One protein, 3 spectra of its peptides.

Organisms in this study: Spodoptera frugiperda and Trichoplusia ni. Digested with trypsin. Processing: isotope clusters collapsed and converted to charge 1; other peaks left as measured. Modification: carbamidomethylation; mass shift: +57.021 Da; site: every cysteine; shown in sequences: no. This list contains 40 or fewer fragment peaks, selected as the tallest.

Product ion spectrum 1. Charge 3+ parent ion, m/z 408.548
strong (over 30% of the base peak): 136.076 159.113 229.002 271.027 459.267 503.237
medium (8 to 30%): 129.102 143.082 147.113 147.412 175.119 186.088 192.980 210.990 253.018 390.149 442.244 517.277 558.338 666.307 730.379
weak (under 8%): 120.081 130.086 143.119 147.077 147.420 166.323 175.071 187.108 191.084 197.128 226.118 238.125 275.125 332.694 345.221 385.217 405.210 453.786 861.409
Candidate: HHDIYVNAVR - very strong
Peaks accounted for:
175.119,y1
345.221,y3
459.267,y4
558.338,y5
275.125,b2
390.149,b3
503.237,b4
666.307,b5
442.244,y4-NH3
861.409,b7-H2O
136.076,Y immonium

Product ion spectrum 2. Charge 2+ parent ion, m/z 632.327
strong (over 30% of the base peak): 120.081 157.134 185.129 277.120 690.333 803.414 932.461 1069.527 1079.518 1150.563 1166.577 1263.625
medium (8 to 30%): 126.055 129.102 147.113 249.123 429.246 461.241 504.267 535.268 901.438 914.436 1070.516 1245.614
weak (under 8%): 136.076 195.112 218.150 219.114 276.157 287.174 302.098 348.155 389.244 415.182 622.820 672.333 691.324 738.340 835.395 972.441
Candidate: IAFELGEDIEK - very strong
Peaks accounted for:
147.113,y1
276.157,y2
389.244,y3
504.267,y4
690.333,y6
803.414,y7
932.461,y8
1079.518,y9
1150.563,y10
185.129,b2
461.241,b4
129.102,y1-H2O
157.134,a2
219.114,int. AF
249.123,int. FE-CO
277.120,int. FE
302.098,int. GED
348.155,int. AFE
415.182,int. LGED
120.081,F immonium

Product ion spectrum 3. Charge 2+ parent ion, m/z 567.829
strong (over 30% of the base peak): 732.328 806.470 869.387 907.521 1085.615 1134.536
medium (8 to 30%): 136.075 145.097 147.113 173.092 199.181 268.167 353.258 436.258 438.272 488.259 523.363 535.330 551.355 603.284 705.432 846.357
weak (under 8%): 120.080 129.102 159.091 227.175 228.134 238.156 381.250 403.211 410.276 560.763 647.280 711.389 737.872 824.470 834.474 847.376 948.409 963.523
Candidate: AGVTTGLVAFAK - very strong
Peaks accounted for:
147.113,y1
436.258,y4
535.330,y5
705.432,y7
806.470,y8
907.521,y9
228.134,b3
129.102,y1-H2O
120.080,F immonium

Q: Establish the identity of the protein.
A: Protein unc-45 homolog B (LOC113496325, A0A7E5VSH6, Trichoplusia ni).

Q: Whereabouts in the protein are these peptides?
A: IAFELGEDIEK (147-157), HHDIYVNAVR (196-205), AGVTTGLVAFAK (627-638).

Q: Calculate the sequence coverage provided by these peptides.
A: Residue count: 33 covered of 948 total (3%).